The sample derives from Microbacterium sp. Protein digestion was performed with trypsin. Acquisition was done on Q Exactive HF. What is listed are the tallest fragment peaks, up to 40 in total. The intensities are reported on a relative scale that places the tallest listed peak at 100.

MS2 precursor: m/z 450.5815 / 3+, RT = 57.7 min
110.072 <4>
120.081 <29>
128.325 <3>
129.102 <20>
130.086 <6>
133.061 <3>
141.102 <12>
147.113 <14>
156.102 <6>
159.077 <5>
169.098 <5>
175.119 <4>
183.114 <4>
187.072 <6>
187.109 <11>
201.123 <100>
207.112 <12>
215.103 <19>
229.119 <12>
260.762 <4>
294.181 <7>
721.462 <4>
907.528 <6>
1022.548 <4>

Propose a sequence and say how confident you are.
DIVDADSKVLFK (prob. 0.99)

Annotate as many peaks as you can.
imm(F) 120.081, y_1-H2O 129.102, y_1-NH3 130.086, y_1 147.113, internal-DA-CO 159.077, internal-DA 187.072, internal-VD-CO 187.109, a_2 201.123, internal-VD 215.103, b_2 229.119, y_2 294.181, y_6 721.462, y_8 907.528, y_9 1022.548

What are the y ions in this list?
y1, y2, y6, y8 and y9.

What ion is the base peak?
m/z 201.123 is a_2: the first 2 residues (DI), charge 1+, minus CO.

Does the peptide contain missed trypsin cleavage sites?
The missed-cleavage count is 1, with no cut after K8.